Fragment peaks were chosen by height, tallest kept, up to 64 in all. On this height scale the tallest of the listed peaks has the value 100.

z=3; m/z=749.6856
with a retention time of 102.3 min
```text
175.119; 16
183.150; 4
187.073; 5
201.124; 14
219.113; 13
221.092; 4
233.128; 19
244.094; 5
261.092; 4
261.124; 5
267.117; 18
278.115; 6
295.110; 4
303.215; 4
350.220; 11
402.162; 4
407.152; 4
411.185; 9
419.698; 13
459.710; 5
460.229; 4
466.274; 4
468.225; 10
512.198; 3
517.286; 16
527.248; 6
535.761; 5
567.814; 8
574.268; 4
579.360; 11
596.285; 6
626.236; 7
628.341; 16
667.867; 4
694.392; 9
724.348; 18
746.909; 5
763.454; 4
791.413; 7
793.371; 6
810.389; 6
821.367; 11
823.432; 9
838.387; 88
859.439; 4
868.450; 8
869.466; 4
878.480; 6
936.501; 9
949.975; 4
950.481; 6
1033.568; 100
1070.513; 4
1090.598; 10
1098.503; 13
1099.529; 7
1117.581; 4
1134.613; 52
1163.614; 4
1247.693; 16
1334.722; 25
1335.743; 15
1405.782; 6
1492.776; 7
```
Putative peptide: YMEFDLNGNGDIDIM[+15.9949]SLKR, highly likely, 90%
Modifications: oxidation on M15 | Formula: C96H151N25O33S2 | Precursor error: +0.1 ppm | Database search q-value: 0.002 | Measured neutral mass: 2246.035 Da
Assignments: 267.117 is a2, 175.119 is y1, 878.480 is y7, 303.215 is y2, 1163.614 is y10, 763.454 is y6, 295.110 is b2

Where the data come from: The sample is from Mus musculus. Peptides were produced with trypsin as the protease. The instrument was Orbitrap Exploris 480, and the fragmentation method was HCD.